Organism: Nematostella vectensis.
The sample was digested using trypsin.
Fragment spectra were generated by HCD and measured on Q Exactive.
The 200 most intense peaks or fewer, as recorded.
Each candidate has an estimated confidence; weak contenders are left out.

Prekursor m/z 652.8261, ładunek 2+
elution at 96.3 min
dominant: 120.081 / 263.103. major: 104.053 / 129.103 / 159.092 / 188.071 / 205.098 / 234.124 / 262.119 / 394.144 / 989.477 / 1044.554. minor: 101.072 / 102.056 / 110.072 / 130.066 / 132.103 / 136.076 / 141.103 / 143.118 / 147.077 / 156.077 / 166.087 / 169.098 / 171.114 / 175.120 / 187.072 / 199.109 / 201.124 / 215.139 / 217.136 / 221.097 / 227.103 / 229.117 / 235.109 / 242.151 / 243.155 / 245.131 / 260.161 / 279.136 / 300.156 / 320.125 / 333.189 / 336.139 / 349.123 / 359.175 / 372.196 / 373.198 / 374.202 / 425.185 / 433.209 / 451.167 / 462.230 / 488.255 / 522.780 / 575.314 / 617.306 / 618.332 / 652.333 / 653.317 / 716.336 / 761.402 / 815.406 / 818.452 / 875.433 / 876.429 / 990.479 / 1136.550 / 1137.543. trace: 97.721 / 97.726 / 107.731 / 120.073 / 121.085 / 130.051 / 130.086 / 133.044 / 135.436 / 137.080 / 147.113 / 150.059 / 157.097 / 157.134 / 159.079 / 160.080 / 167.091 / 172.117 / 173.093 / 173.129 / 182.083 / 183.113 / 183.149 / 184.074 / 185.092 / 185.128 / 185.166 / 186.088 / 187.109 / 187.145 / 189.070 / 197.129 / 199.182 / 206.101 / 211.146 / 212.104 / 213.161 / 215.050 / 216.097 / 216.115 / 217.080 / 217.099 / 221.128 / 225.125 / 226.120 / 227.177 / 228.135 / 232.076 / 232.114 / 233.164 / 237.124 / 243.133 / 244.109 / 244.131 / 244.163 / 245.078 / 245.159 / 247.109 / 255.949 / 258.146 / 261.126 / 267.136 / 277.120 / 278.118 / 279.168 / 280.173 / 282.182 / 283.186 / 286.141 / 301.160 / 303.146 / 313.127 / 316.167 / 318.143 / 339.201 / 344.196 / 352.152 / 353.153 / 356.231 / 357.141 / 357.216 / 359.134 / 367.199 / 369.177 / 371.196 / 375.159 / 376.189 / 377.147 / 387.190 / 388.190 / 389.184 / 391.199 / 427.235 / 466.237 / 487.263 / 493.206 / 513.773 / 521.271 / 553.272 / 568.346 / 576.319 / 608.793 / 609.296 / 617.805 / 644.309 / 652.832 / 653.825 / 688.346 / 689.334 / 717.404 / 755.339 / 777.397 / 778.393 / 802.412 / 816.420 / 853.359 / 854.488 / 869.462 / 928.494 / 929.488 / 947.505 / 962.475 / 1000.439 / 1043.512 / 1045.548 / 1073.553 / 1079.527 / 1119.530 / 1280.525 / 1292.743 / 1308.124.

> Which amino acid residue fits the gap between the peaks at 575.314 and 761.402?
The gap comes to 186.088. The residue that fits is tryptophan (W), residue mass 186.079.

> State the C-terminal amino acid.
Arginine (R)

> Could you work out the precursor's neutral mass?
(m/z − 1.00728) × 2 = 1303.638 Da.

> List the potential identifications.
APFNNWLESAR (0.99)

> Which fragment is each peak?
102.056,imm E
120.081,imm F
121.085,imm F M+1
141.103,a2
159.092,imm W
169.098,b2
175.120,y1
316.167,b3
333.189,y3
359.175,int. PFN
372.196,y6-H2O++
462.230,y4
575.314,y5
576.319,y5 M+1
608.793,y10-NH3++
609.296,y10-NH3++ M+1
617.306,y10++
617.805,y10++ M+1
644.309,prec-NH3++
761.402,y6
875.433,y7
876.429,y7 M+1
989.477,y8
990.479,y8 M+1
1119.530,y9-NH3
1136.550,y9

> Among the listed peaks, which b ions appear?
b2 and b3.

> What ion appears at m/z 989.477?
m/z 989.477: y8, the last 8 residues (NNWLESAR), charge 1+.